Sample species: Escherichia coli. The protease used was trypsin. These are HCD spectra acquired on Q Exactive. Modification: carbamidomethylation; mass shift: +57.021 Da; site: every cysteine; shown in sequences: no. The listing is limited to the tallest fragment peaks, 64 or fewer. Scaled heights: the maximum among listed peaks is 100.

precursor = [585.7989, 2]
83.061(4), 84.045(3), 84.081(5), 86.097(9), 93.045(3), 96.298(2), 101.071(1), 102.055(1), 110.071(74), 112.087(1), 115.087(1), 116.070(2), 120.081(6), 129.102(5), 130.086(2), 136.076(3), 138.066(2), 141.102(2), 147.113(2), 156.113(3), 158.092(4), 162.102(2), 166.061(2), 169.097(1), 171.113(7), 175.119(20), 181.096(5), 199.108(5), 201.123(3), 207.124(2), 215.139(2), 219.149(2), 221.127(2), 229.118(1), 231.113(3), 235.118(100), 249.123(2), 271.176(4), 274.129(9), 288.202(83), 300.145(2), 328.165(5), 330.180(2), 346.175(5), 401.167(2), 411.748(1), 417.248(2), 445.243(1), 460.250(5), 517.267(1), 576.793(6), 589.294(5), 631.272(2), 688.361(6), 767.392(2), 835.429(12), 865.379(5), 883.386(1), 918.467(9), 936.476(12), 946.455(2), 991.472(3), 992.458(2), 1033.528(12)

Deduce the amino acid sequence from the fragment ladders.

The precursor appears at m/z 585.7989 with charge 2+; its neutral mass is 1169.583 Da.

y series, read from the C-terminus, starting from water plus a proton (19.018):
y1 175.119: +156.101 = R
y2 288.202: +113.083 = L/I
y4 460.250: +172.048 = a gap (could be D + G, in either order)
y5 589.294: +129.044 = E
y6 688.361: +99.067 = V
y7 835.429: +147.068 = F
y8 936.476: +101.047 = T
y9 1033.528: +97.052 = P
Step from the last y ion to MH+: 137.06 = H

b ions: N-terminus first, starting mass one proton (1.007):
b2 235.118: +234.111 = a gap (could be A + Y, or F + S, or H + P, in either order)
b ion 883.386: +648.268 = a gap that this step does not resolve
MH+ - H2O - last b ion: 269.19 = a gap (could be L/I + R, in either order)

These steps get as far as HPTFVE[172.048]LR, leaving the gaps open. Mass does not tell L from I, so L stands for either.

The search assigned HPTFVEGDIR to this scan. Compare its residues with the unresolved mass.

GD accounts for the 172.048 gap (calc. 172.048).
Calculated mass 1169.583 Da; observed 1169.583 Da.

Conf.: 0.99
Ions assigned: 175.119: y1 | 288.202: y2 | 460.250: y4 | 589.294: y5 | 688.361: y6 | 835.429: y7 | 936.476: y8 | 1033.528: y9 | 517.267: y9++ | 235.118: b2 | 883.386: b8 | 158.092: y1-NH3 | 271.176: y2-NH3 | 918.467: y8-H2O | 865.379: b8-H2O | 207.124: a2 | 576.793: parent-H2O++ | 171.113: PT-CO internal | 181.096: PT-H2O internal | 199.108: PT internal | 201.123: VE-CO internal | 221.127: TF-CO internal | 229.118: VE internal | 231.113: TF-H2O internal | 249.123: TF internal | 328.165: PTF-H2O internal | 346.175: PTF internal | 401.167: VEGD internal | 445.243: PTFV internal | 84.045: E-H2O immonium | 86.097: L/I immonium | 102.055: E immonium | 110.071: H immonium | 112.087: R-NH3 immonium | 120.081: F immonium